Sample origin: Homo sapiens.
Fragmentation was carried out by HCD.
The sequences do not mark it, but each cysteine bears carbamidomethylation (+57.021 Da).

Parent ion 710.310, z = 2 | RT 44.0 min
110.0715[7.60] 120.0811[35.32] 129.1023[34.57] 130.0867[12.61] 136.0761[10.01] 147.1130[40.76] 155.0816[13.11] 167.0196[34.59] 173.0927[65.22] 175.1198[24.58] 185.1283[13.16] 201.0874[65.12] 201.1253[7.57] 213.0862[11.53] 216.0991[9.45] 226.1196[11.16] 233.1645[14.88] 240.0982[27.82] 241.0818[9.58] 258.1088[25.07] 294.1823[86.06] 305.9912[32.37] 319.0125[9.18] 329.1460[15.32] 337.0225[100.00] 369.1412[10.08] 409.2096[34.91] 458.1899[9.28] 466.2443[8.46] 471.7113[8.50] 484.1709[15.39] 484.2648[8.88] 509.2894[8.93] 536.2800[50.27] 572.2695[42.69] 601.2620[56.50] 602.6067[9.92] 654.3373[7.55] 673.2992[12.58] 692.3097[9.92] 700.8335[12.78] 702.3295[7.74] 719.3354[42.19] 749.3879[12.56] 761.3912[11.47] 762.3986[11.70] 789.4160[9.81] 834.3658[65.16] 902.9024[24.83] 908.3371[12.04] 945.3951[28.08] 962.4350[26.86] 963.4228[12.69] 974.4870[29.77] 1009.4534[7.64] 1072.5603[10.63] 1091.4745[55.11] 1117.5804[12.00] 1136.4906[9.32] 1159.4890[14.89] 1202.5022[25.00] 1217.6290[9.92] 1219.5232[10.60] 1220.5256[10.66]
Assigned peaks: y1 +K 147.1130; y2 +F 294.1823; y3 +D 409.2096; y4 +Y 572.2695; y5 +F 719.3354; y6 +D 834.3658; y7 +Q 962.4350; y8 +E 1091.4745; y9 +Q 1219.5232; b2 +AQ[Deamidated] 201.0874; b3 +Q 329.1460; b4 +E 458.1899; y1-H2O 129.1023; y1-NH3 130.0867; y7-NH3 945.3951; y9-NH3 1202.5022; y9-H2O 2+ 601.2620; a2 173.0927; int(Q[Deamidated]Q) 258.1088; immonium F 120.0811; immonium Y 136.0761; y9 isotope 1220.5256
Interpretation: AQ[Deamidated]QEQDFYDFK
Chance of being right: 99%
Modified residues: deamidation on Q2; Calculated mass: 1418.5990 Da; Matched intensity: 54%; From protein: Glutathione peroxidase 7 (GPX7, Q96SL4); Protein positions: 19-29; Residues the ladder does not order: A1-Q2